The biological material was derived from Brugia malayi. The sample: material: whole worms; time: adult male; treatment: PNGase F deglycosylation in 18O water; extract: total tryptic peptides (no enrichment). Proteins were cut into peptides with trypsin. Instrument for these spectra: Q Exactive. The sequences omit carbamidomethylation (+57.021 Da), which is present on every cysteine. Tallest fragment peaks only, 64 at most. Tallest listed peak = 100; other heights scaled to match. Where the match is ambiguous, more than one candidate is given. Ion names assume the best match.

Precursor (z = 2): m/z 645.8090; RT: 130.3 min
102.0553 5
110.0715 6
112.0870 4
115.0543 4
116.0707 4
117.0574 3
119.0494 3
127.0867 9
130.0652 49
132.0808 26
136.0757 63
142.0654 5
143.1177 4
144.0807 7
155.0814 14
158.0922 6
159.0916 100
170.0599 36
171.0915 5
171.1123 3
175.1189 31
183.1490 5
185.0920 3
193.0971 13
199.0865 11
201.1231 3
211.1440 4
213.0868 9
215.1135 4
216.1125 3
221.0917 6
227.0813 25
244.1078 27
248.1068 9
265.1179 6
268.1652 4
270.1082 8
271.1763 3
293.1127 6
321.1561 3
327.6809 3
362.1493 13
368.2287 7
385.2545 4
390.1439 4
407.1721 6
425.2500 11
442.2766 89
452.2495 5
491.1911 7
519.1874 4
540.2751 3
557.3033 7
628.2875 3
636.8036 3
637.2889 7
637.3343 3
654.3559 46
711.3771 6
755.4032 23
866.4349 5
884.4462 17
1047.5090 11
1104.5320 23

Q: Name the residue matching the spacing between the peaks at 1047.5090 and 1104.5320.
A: The gap is 57.0230, which matches glycine (G), residue mass 57.0215.

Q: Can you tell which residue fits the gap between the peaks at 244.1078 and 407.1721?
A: For a gap of 163.0643, the match is tyrosine (Y), with residue mass 163.0633.

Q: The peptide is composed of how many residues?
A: 11 residues in total.

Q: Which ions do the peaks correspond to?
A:
175.1189 y(1)
385.2545 y(3)
442.2766 y(4)
557.3033 y(5)
654.3559 y(6)
327.6809 y(6)^2
755.4032 y(7)
884.4462 y(8)
1047.5090 y(9)
1104.5320 y(10)
244.1078 b(2)
407.1721 b(3)
158.0922 y(1)-NH3
271.1763 y(2)-NH3
368.2287 y(3)-NH3
425.2500 y(4)-NH3
540.2751 y(5)-NH3
637.3343 y(6)-NH3
866.4349 y(8)-H2O
216.1125 a(2)
636.8036 prec-H2O^2
637.2889 prec-NH3^2
127.0867 internal GP-CO
155.0814 internal GP
183.1490 internal PL-CO
185.0920 internal PD-CO
193.0971 internal GY-CO
211.1440 internal PL
213.0868 internal PD
221.0917 internal GY
265.1179 internal YE-CO
268.1652 internal GPL
270.1082 internal PDG
293.1127 internal YE
102.0553 imm(E)
112.0870 imm(R-NH3)
136.0757 imm(Y)
159.0916 imm(W)

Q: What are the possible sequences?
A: {"WGYETPDGPLR": "99%"}

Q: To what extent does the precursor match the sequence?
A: Calculation gives m/z 645.8093, hence an error of -0.5 ppm.

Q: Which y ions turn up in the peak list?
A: y1, y3, y4, y5, y6, y7, y8, y9 and y10.

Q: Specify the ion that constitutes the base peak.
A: m/z 159.0916 = imm(W); the immonium ion of tryptophan.